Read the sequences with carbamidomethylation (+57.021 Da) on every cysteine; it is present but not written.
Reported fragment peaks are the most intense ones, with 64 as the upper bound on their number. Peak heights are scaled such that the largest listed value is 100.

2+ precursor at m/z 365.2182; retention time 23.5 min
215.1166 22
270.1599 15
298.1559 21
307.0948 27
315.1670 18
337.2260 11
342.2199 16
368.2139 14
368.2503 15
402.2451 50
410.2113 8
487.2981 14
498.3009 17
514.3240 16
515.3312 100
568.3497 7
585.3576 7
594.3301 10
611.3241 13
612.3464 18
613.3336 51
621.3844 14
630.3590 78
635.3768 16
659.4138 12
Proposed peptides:
#1 VDLGIGR 99%
Mods: none | Molecular formula: C31H56N10O10 | Explained intensity: 57% | Bond coverage: 4 of 6 | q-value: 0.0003 | Protein: Arginine biosynthesis bifunctional protein ArgJ (argJ, Q57AV8) | Organism: Brucella abortus | Order taken from the database: G4-I5, G6-R7
Interpreted peaks: 215.1166 y2-17; 402.2451 y4; 498.3009 b5; 515.3312 y5; 612.3464 y6-18; 613.3336 y6-17; 630.3590 y6

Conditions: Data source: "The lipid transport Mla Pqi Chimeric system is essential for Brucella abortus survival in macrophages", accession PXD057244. Organism of origin: Brucella abortus. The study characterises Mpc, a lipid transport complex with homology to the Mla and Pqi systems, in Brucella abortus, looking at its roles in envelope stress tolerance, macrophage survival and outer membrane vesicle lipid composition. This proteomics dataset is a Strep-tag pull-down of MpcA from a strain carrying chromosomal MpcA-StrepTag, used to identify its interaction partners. Cells lysed with DDM buffer and sonicated; avidin blocking; MpcA-StrepTag affinity purification on MagStrep XT beads; FASP tryptic digestion; LC-MS/MS on a timsTOF Pro. The sample: material: cell lysate; extract: Strep-tag affinity pull-down of MpcA (MagStrep XT beads). Proteolysis: trypsin. The data come from timsTOF Pro.